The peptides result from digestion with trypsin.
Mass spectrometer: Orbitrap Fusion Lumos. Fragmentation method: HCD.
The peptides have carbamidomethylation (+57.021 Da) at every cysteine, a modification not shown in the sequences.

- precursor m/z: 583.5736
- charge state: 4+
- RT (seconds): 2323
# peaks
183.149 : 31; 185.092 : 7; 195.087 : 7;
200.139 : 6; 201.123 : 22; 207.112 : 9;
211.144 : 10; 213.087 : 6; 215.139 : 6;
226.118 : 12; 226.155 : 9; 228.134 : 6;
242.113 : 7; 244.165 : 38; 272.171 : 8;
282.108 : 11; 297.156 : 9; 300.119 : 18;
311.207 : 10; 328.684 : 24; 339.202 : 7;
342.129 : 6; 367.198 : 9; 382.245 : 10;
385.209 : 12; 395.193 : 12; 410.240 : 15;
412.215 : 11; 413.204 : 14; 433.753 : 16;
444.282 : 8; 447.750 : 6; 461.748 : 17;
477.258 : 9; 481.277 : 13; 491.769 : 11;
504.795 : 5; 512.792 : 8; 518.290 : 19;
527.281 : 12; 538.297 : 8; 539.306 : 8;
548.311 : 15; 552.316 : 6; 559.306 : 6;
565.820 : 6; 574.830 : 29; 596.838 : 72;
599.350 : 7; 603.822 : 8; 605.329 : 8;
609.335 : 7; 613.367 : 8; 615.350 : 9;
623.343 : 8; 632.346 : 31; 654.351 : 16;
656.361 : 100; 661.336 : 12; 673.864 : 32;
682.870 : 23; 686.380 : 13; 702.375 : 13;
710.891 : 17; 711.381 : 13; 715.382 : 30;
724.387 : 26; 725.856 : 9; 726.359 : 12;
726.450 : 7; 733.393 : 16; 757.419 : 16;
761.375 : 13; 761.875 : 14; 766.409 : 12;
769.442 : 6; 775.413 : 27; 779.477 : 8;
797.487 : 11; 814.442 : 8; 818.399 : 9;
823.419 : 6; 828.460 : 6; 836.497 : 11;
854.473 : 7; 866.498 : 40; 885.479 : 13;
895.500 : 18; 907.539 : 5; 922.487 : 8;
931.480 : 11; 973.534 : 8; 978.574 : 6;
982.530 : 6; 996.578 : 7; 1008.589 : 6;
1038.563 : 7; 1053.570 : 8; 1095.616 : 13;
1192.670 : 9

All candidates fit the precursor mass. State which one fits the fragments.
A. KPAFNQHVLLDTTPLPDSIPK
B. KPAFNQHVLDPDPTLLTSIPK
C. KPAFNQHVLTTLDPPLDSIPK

Answer: A
Matched b and y ions stand at 19 for A, 9 for B and 14 for C.

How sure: 99%
Peak assignments:
m/z 226.16: b2
m/z 244.17: y2
m/z 282.11: int. PDS-18
m/z 300.12: int. PDS
m/z 328.68: y6^2
m/z 412.22: b7^2
m/z 413.20: int. LPDS
m/z 433.75: y8^2
m/z 444.28: y4
m/z 461.75: b8^2
m/z 518.29: b9^2
m/z 559.31: y5
m/z 574.83: b10^2
m/z 623.34: b11-18^2
m/z 632.35: b11^2
m/z 656.36: y6
m/z 673.86: b12-18^2
m/z 682.87: b12^2
m/z 724.39: b13-18^2
m/z 733.39: b13^2
m/z 769.44: y7
m/z 823.42: b7
m/z 866.50: y8
m/z 922.49: b8
m/z 1053.57: y19^2
Apparently also in the isolation window: SIELDPSLTQSYIKR (3+, m/z 583.98): b2 201.12, y7 895.50, y8 1008.59, y9 1095.62, y10 1192.67